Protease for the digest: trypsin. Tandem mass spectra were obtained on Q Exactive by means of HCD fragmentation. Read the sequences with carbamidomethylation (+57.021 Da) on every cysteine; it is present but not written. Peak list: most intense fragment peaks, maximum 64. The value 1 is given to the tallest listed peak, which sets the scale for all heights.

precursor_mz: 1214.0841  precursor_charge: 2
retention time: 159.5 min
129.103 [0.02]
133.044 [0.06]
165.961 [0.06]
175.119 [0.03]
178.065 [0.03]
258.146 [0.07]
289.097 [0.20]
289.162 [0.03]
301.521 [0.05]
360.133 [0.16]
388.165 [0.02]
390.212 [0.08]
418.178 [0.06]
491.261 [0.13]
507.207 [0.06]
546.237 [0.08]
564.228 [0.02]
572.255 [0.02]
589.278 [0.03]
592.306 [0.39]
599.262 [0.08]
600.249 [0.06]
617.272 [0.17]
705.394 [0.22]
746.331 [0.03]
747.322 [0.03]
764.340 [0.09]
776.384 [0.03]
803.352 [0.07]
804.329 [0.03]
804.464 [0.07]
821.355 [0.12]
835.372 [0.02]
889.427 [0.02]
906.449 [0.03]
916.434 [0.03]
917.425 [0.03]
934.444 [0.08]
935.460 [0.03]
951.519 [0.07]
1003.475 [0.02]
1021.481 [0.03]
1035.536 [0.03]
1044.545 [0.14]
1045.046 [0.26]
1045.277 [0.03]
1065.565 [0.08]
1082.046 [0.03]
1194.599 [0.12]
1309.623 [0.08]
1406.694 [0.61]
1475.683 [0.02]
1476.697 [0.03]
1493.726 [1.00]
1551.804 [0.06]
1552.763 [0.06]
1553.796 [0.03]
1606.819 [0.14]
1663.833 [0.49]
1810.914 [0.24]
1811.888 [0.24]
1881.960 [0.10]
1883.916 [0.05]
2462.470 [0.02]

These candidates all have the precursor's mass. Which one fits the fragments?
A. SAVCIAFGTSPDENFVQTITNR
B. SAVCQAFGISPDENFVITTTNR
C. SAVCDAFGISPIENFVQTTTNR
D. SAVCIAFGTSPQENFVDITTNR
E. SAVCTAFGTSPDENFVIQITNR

B, which is SAVCQAFGISPDENFVITTTNR.

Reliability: near certain, 99%
Matched peaks: 1493.726: y13+; 1406.694: y12+; 1663.833: y15+; 592.306: y5+; 1810.914: y16+; 705.394: y6+; 289.097: CQ internal; 617.272: b6+; 360.133: CQA internal; 1606.819: y14+; 491.261: y4+; 1194.599: y10+; 821.355: b8+; 1881.960: y17+; 764.340: b7+; 934.444: b9+; 1065.565: y9+; 599.262: b6-H2O+; 546.237: b5+; 1309.623: y11+; 390.212: y3+; 803.352: b8-H2O+; 804.464: y7+; 951.519: y8+; 258.146: b3+; 600.249: b6-NH3+; 418.178: b4+; 133.044: C(cam) immonium; 507.207: CQAF internal; 175.119: y1+; 589.278: a6+; 804.329: b8-NH3+; 916.434: b9-H2O+; 1021.481: b10+; 747.322: b7-NH3+; 1476.697: y13-NH3+; 906.449: a9+; 289.162: y2+; 746.331: b7-H2O+; 917.425: b9-NH3+; 388.165: VCQ internal; 1003.475: b10-H2O+